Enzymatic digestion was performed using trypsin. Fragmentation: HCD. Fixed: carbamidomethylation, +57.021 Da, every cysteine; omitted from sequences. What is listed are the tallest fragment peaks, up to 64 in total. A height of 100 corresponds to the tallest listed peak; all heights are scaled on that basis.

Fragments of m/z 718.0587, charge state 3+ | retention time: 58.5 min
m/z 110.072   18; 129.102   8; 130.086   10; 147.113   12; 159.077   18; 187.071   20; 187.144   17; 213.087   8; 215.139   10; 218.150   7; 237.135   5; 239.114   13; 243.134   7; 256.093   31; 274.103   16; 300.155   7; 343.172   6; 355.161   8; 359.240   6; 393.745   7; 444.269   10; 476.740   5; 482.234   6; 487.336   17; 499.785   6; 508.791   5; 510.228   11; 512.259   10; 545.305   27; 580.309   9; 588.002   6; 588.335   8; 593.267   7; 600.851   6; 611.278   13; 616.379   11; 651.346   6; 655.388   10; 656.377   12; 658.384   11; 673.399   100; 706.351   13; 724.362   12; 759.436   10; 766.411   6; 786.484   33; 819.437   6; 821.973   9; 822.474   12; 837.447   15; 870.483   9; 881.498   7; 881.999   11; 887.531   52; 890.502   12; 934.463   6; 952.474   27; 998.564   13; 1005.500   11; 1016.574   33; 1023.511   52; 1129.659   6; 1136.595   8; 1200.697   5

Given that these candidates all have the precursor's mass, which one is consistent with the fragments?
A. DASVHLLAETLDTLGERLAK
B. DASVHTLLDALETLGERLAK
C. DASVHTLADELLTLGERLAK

B fits best. Ion matches (b and y): 14 for A, 27 for B and 16 for C.

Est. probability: 99%
Fragment assignments: 147.113 y1; 218.150 y2; 487.336 y4; 616.379 y5; 673.399 y6; 786.484 y7; 393.745 y7++; 887.531 y8; 444.269 y8++; 1016.574 y9; 508.791 y9++; 1129.659 y10; 1200.697 y11; 600.851 y11++; 821.973 y15++; 890.502 y16++; 187.071 b2; 274.103 b3; 510.228 b5; 611.278 b6; 724.362 b7; 837.447 b8; 952.474 b9; 476.740 b9++; 1023.511 b10; 512.259 b10++; 1136.595 b11; 129.102 y1-H2O; 130.086 y1-NH3; 655.388 y6-H2O; 656.377 y6-NH3; 998.564 y9-H2O; 499.785 y9-H2O++; 881.498 y16-H2O++; 256.093 b3-H2O; 355.161 b4-H2O; 593.267 b6-H2O; 706.351 b7-H2O; 819.437 b8-H2O; 934.463 b9-H2O; 1005.500 b10-H2O; 159.077 a2; 482.234 a5; 187.144 int(TL-CO); 215.139 int(TL); 237.135 int(VH); 239.114 int(HT); 243.134 int(LE); 300.155 int(LDA); 343.172 int(GER); 110.072 immonium H; 822.474 y15++ 13C; 881.999 y16-H2O++ 13C